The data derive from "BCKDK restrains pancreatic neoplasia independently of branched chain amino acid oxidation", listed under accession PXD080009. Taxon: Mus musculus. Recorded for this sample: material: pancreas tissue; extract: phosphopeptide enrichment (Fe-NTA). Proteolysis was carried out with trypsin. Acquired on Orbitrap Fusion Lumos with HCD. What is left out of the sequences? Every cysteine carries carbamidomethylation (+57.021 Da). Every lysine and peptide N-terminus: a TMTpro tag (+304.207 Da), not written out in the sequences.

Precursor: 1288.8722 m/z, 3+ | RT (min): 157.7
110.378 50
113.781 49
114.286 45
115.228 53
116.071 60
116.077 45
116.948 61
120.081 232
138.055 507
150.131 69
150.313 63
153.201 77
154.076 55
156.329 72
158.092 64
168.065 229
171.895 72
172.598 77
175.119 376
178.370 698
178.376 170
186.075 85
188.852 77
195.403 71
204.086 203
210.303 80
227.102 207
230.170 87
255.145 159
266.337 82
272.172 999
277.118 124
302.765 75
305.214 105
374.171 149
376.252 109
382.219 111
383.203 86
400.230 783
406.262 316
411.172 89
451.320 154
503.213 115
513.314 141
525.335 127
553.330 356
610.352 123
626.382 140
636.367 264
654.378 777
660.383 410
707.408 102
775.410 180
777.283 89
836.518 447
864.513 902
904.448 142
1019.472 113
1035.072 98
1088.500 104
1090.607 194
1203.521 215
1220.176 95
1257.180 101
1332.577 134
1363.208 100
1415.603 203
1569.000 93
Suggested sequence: TFTPLPEFEQDEDDGEVT[Phospho]EDS[Phospho]DEDFIQPR [99%]
Mods: phosphorylation on T18 and phosphorylation on S21; Chemical formula: C154[13C]7H237N35[15N]2O69P2; Monoisotopic mass: 3863.5825 Da; Precursor error: +3.2 ppm; Matched intensity: 65%; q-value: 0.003; From protein: E3 ubiquitin-protein ligase TRIM33 (Trim33, Q99PP7); Protein positions: 1100-1128; Taxon: Mus musculus; Measured neutral mass: 3863.595 Da
Labelled peaks: [(175.119, "y1"), (272.172, "y2"), (400.230, "y3"), (513.314, "y4"), (660.383, "y5"), (775.410, "y6"), (904.448, "y7"), (1019.472, "y8"), (406.262, "b1"), (553.330, "b2"), (654.378, "b3"), (864.513, "b5"), (1090.607, "b7"), (158.092, "y1-NH3"), (255.145, "y2-NH3"), (382.219, "y3-H2O"), (383.203, "y3-NH3"), (1088.500, "y9-H3PO4"), (1203.521, "y10-H3PO4"), (1332.577, "y11-H3PO4"), (636.367, "b3-H2O"), (525.335, "a2"), (626.382, "a3"), (836.518, "a5"), (227.102, "int PE"), (277.118, "int EF"), (374.171, "int PEF"), (503.213, "int PEFE"), (120.081, "imm F"), (305.214, "whole tag")]